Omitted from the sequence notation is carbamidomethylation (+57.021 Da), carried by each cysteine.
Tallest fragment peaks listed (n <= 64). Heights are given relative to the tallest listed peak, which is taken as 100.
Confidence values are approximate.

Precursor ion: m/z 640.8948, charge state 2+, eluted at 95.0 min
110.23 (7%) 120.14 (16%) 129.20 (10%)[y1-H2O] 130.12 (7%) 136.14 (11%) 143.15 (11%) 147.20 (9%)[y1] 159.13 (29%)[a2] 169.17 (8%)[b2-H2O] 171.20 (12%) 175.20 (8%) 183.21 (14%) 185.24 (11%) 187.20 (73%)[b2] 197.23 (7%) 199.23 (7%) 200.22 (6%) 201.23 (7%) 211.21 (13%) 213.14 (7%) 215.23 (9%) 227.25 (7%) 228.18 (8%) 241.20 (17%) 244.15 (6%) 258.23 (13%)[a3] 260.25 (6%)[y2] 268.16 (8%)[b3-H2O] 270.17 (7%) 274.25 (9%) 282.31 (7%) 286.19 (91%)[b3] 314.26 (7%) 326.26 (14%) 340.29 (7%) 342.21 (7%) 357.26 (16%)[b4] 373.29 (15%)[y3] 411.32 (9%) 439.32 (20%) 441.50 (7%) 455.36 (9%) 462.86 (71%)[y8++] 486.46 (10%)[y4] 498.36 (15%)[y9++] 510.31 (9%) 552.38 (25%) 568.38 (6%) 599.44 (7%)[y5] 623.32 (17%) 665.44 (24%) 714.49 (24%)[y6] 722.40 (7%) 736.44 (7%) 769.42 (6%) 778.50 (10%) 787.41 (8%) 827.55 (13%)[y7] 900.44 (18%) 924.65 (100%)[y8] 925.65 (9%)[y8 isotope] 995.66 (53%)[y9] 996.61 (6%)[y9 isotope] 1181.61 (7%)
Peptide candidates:
- DAVAPIDLILLK - 0.99
PTMs: none
Molecular formula: C60H105N13O17
Error: -0.1 ppm
Precursor neutral mass: 1279.775 Da
Stretches of unproven order: D1-A2

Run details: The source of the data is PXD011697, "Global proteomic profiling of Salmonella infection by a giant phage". This sample is of Salmonella phage SPN3US origin. Sample conditions: material: cells; medium: M9CA medium with glucose. The digesting enzyme was trypsin. Instrument of acquisition: Orbitrap Fusion Lumos. Fragment m/z values are accurate only to about 0.5.